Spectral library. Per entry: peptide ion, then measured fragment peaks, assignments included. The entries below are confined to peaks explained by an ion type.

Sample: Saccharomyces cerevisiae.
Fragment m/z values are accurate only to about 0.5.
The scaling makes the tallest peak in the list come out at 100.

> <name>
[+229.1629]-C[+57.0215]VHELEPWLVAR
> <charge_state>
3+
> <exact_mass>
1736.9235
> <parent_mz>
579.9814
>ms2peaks
- m/z 313.8, intensità 16 (b3^2)
- m/z 345.3, intensità 5 (y3)
- m/z 371.4, intensità 26 (y6^2)
- m/z 378.3, intensità 47 (b4^2)
- m/z 390.2, intensità 3 (b1)
- m/z 434.9, intensità 37 (b5^2)
- m/z 458.3, intensità 10 (y4)
- m/z 489.3, intensità 8 (b2)
- m/z 499.4, intensità 100 (b6^2)
- m/z 547.9, intensità 8 (b7^2 or y9-H2O^2)
- m/z 557.0, intensità 2 (y9^2)
- m/z 574.1, intensità 11 (p-H2O^3)
- m/z 626.4, intensità 12 (b3)
- m/z 640.9, intensità 4 (b8^2)
- m/z 644.6, intensità 10 (y5)
- m/z 697.5, intensità 5 (b9^2)
- m/z 741.5, intensità 71 (y6)
- m/z 742.6, intensità 15 (y6 13C)
- m/z 755.3, intensità 6 (b4)
- m/z 870.5, intensità 14 (y7)
- m/z 871.5, intensità 4 (y7 13C)
- m/z 983.5, intensità 9 (y8)
- m/z 984.5, intensità 2 (y8 13C)
- m/z 997.5, intensità 11 (b6)
Reliability: 99%

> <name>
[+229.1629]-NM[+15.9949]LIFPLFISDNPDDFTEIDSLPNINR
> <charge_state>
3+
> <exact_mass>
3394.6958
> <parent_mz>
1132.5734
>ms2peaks
- m/z 613.3, intensità 100 (y5)
- m/z 614.2, intensità 42 (y5 13C)
- m/z 717.5, intensità 48 (b4)
- m/z 718.4, intensità 19 (b4 13C)
- m/z 726.5, intensità 13 (y6)
- m/z 813.3, intensità 6 (y7)
- m/z 864.4, intensità 29 (b5)
- m/z 873.5, intensità 5 (y15^2)
- m/z 874.6, intensità 5 (b13^2)
- m/z 928.4, intensità 17 (y8)
- m/z 1041.5, intensità 9 (y9)
- m/z 1042.7, intensità 5 (y9 13C)
- m/z 1063.1, intensità 5 (b16^2)
- m/z 1074.5, intensità 12 (b7)
- m/z 1170.5, intensità 6 (y10)
- m/z 1234.8, intensità 19 (b19^2)
- m/z 1271.6, intensità 6 (y11)
- m/z 1334.8, intensità 15 (b9)
- m/z 1335.8, intensità 24 (b21^2)
- m/z 1392.7, intensità 17 (b22^2)
- m/z 1650.8, intensità 8 (b12)
- m/z 1651.8, intensità 10 (b12 13C)
Reliability: 99%

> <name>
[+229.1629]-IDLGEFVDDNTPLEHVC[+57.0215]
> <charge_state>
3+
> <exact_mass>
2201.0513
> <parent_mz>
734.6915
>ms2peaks
- m/z 415.2, intensità 6 (y3)
- m/z 502.5, intensità 14 (b7^2)
- m/z 534.1, intensità 9 (y9-H2O^2 or y9-NH3^2)
- m/z 544.2, intensità 4 (y4)
- m/z 716.0, intensità 14 (b11-H2O^2)
- m/z 723.2, intensità 44 (y12^2)
- m/z 725.2, intensità 100 (b11^2)
- m/z 754.4, intensità 48 (y6)
- m/z 755.5, intensità 22 (y6 13C)
- m/z 757.5, intensità 19 (b5)
- m/z 758.6, intensità 6 (b5 13C)
- m/z 855.4, intensità 5 (y7)
- m/z 904.5, intensità 16 (b6)
- m/z 905.7, intensità 9 (b6 13C)
- m/z 1003.6, intensità 15 (b7)
- m/z 1004.6, intensità 11 (b7 13C)
- m/z 1118.6, intensità 3 (b8)
- m/z 1199.5, intensità 3 (y10)
Reliability: 99%